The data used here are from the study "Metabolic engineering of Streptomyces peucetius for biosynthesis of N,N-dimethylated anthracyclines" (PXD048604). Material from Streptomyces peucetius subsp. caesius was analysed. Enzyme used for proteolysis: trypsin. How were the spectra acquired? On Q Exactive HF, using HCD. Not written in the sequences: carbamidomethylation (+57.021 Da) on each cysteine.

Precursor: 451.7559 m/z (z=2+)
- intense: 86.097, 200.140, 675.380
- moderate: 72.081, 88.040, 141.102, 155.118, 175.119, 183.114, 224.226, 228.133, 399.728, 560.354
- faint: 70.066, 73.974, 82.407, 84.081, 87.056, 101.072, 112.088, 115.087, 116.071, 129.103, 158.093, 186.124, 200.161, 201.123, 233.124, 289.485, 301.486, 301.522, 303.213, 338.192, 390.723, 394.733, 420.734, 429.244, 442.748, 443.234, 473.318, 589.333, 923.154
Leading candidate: NIDSAVKR
Probability: 99%
Alternatives: none found
Modifications: none; Formula: C37H67N13O13; Precursor error: -1.0 ppm; Intensity explained: 69%; Bond coverage: 6 of 7; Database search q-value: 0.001; Neutral mass: 901.497 Da; Residues whose order the peaks leave open: A5-V6
Assigned peaks: 200.140 (a2) | 675.380 (y6) | 86.097 (Imm-L/I) | 560.354 (y5) | 175.119 (y1) | 228.133 (b2) | 88.040 (Imm-D) | 72.081 (Imm-V) | 84.081 (Imm-K-NH3) | 473.318 (y4) | 338.192 (y6++) | 87.056 (a1) | 394.733 (y7++) | 442.748 (parent-H2O++) | 303.213 (y2) | 158.093 (y1-NH3) | 112.088 (Imm-R-NH3)